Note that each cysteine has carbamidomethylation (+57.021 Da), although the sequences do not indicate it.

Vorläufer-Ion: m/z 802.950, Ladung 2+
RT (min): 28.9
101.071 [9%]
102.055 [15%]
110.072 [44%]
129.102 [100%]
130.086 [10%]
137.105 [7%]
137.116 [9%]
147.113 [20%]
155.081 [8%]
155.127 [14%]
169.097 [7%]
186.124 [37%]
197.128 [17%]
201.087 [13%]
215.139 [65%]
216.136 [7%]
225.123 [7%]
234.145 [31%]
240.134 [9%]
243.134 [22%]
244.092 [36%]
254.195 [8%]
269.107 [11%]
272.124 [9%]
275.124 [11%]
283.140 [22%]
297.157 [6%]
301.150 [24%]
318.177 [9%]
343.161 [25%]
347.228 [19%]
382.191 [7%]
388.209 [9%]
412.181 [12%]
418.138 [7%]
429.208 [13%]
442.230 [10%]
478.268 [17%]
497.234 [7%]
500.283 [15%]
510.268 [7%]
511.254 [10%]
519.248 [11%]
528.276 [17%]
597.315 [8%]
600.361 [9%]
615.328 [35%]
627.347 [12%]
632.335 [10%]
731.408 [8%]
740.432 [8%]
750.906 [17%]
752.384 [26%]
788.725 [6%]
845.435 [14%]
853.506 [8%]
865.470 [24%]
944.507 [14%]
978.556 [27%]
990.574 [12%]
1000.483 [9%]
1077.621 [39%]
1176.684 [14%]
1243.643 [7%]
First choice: GKDQVVILHHMLSK (99%)
Mods: none
Chemical formula: C71H121N21O19S
Theoretical neutral mass: 1603.8868 Da
Intensity explained: 70%
Backbone bonds with an ion: 12 of 13
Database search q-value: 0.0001
Source protein: RNA cytidine acetyltransferase (NAT10, Q9H0A0)
Neutral mass: 1603.885 Da
Order taken from the database: G1-K2
Interpreted peaks:
147.113  y1
234.145  y2
347.228  y3
478.268  y4
615.328  y5
752.384  y6
865.470  y7
978.556  y8
1077.621  y9
1176.684  y10
186.124  b2
301.150  b3
429.208  b4
528.276  b5
627.347  b6
740.432  b7
853.506  b8
990.574  b9
129.102  y1-18
130.086  y1-17
216.136  y2-18
597.315  y5-18
169.097  b2-17
283.140  b3-18
412.181  b4-17
510.268  b5-18
511.254  b5-17
500.283  a5
244.092  DQ internal
269.107  HM internal
275.124  HH internal
343.161  DQV internal
382.191  HML internal
388.209  LHH internal
442.230  DQVV internal
519.248  LHHM internal
101.071  imm. Q
110.072  imm. H

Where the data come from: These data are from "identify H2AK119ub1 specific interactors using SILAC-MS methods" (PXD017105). This one is from Homo sapiens. Recorded for this sample: strain: HEK293T; material: nuclear extract pull-down; extract: mononucleosome pull-down, in-gel digest; bait: H2AK119ub1 mononucleosome and unmodified H2A mononucleosome mixed. Proteins were digested with trypsin. Instrument: Q Exactive; fragmentation: HCD.